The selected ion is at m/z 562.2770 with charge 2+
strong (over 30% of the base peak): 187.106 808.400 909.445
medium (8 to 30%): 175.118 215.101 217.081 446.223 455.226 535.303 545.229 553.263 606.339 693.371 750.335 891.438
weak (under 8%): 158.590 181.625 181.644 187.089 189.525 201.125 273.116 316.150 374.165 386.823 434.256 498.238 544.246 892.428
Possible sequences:
1. DVTDSATTK[+58.0055]K: likely
2. DVTDSATTKK[+58.0055]: unlikely
Peak identities, taking the likeliest candidate:
| m/z | ion |
|---|---|
| 434.256 | y3 |
| 535.303 | y4 |
| 606.339 | y5 |
| 693.371 | y6 |
| 808.400 | y7 |
| 909.445 | y8 |
| 455.226 | y8²⁺ |
| 215.101 | b2 |
| 316.150 | b3 |
| 891.438 | y8-H2O |
| 892.428 | y8-NH3 |
| 446.223 | y8-H2O²⁺ |
| 187.106 | a2 |
| 553.263 | precursor-H2O²⁺ |
| 217.081 | internal-TD |

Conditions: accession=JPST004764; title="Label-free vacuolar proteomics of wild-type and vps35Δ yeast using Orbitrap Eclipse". Organism: Saccharomyces cerevisiae. The study asks which proteins, especially retromer cargoes, accumulate in the vacuole when the retromer subunit Vps35 is missing. Vacuoles were isolated from wild-type and vps35 deletion budding yeast grown to stationary phase and compared by label-free proteomics. Sample details: strain: BY4741; material: isolated vacuoles; genotype: vps35 deletion; time: stationary phase. Peptides were produced with trypsin as the protease. Instrument: Orbitrap Eclipse, HCD.